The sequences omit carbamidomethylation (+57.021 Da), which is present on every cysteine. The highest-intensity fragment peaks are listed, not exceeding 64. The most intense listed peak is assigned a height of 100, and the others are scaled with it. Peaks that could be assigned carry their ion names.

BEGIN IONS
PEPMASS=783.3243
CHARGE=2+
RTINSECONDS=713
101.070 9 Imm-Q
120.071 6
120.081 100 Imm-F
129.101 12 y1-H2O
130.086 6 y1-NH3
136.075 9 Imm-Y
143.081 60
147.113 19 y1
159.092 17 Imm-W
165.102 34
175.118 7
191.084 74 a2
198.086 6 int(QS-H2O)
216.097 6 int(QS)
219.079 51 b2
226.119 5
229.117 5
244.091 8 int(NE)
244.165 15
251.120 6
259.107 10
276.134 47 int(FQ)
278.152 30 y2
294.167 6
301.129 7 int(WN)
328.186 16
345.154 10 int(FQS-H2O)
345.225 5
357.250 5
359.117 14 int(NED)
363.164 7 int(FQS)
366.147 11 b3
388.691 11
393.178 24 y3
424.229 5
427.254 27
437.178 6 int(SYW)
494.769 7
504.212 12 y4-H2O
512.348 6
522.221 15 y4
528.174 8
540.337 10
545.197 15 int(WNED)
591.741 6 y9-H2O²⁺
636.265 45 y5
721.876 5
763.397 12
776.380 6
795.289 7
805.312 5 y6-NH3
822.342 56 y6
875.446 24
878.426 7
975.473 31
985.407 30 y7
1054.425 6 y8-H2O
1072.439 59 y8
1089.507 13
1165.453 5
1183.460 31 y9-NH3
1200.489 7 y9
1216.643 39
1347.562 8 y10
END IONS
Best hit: SMFQSYWNEDMK
Match confidence: confident, 99%
Monoisotopic mass: 1564.6327 Da
Explained intensity: 66%
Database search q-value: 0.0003
Observed mass: 1564.634 Da

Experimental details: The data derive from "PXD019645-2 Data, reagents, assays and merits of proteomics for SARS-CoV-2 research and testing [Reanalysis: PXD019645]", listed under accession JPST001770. Proteins were digested with trypsin. Instrument used: Orbitrap Fusion Lumos.